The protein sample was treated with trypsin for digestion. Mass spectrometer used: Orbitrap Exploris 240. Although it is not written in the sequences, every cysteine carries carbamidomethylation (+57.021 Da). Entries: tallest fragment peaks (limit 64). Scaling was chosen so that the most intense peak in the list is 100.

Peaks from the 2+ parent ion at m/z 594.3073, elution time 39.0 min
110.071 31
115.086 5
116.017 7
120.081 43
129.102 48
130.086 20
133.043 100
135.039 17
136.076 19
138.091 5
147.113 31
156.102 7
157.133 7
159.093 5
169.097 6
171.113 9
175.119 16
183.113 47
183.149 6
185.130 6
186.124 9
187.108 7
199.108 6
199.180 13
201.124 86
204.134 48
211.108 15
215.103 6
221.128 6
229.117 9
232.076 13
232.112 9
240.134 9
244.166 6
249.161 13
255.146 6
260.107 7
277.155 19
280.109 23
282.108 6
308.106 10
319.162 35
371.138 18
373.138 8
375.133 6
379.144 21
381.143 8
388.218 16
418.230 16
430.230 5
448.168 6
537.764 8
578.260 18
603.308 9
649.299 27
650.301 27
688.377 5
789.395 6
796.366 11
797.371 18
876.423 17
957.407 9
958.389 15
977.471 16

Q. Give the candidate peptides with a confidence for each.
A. IPTSWTNPSGK, 99%

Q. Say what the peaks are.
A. 129.102 = y1-H2O, 204.134 = y2, 147.113 = y1, 130.086 = y1-NH3, 876.423 = y8, 977.471 = y9, 388.218 = y4, 603.308 = y6, 186.124 = y2-H2O, 537.764 = y10^2, 187.108 = y2-NH3, 789.395 = y7, 183.149 = a2, 159.093 = W immonium

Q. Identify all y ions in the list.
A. y1, y2, y4, y6, y7, y8, y9 and y10.

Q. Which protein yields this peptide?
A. Tripeptidyl-peptidase 2 (TPP2, G1T748), residues 99 to 109.